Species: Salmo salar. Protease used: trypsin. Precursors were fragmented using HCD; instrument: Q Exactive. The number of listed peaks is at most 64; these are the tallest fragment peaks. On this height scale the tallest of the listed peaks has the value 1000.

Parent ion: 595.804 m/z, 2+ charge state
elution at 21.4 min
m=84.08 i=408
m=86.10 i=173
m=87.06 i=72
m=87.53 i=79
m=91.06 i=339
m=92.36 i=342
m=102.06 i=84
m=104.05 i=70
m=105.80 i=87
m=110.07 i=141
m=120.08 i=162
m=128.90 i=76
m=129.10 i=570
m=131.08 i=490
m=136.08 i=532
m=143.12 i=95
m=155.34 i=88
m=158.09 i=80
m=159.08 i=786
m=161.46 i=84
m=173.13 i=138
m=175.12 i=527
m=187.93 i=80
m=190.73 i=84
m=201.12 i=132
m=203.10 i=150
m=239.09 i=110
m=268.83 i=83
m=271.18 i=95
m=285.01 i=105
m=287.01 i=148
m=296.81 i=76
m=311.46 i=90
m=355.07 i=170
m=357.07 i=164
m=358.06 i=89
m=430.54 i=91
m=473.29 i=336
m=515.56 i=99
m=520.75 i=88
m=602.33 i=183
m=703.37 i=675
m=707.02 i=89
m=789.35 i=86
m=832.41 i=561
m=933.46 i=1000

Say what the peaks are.
175.12  y1
473.29  y4
602.33  y5
703.37  y6
832.41  y7
933.46  y8
159.08  b2
158.09  y1-17
271.18  y2-17
131.08  a2
173.13  internal VT-28
201.12  internal VT
86.10  imm. L/I
87.06  imm. N
102.06  imm. E

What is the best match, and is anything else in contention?
SAVTETEANLR - 99%

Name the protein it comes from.
Periplakin isoform X1 (LOC106596322, A0ABM3EL59), residues 666 to 676; it is shared, with other genes numbering 1.

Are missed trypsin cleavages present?
None.